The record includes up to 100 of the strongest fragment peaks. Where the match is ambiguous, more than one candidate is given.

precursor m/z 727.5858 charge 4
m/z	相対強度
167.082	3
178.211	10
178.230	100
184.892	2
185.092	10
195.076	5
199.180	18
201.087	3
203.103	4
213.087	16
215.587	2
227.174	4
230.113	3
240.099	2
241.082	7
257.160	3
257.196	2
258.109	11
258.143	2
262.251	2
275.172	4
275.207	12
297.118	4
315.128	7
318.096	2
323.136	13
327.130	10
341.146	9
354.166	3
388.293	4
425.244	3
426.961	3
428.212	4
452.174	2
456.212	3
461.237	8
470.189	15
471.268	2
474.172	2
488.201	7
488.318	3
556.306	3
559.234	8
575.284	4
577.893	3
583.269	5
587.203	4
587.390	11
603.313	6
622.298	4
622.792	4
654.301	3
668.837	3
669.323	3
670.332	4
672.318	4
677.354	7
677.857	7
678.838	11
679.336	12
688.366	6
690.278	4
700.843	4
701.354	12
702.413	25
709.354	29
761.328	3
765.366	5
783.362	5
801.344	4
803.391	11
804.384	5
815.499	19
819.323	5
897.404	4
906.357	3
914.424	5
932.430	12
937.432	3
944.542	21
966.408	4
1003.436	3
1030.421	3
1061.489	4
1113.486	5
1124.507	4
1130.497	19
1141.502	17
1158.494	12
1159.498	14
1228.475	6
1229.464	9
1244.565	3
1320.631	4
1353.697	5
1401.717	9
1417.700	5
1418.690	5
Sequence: ETQELAKDEDMAEPDNM(ox)EIDAQIKK - firm, 98%
Mods: oxidation on M17
Theoretical neutral mass: 2906.3161 Da
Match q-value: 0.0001
Measured neutral mass: 2906.314 Da
Order taken from the database: E1-E4, L5-A6, K7-E9, M11-E13, N16-M17, A21-Q22
Assignments:
a(2)	203.103
b(2)-H2O	213.087
y(2)-H2O	257.196
y(2)	275.207
internal-DAQ	315.128
internal-PDN	327.130
b(3)-H2O	341.146
y(3)	388.293
internal-IDAQ	428.212
b(4)-H2O	470.189
b(4)	488.201
b(5)-H2O	583.269
y(5)	587.390
y(10)^2	603.313
b(6)-H2O	654.301
b(6)	672.318
y(12)-CH4SO^2	677.354
y(12)-CH4SO^2 isotope	677.857
y(12)-NH3^2	700.843
y(6)	702.413
y(12)^2	709.354
y(13)-NH3^2	765.366
y(7)	815.499
y(16)^2	932.430
y(8)	944.542
b(10)-H2O	1141.502
b(10)	1159.498
y(11)	1320.631
y(12)-CH4SO	1353.697
y(12)	1417.700

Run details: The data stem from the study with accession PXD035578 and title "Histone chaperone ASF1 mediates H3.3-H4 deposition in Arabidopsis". Organism: Arabidopsis thaliana. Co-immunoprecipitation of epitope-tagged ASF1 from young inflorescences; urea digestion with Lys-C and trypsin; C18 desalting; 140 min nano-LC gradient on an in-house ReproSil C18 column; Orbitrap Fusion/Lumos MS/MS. Conditions of this sample: strain: Col-0; method: IP-MS, 140 min gradient, Orbitrap. The proteins had been digested by trypsin. Spectra were acquired by HCD fragmentation.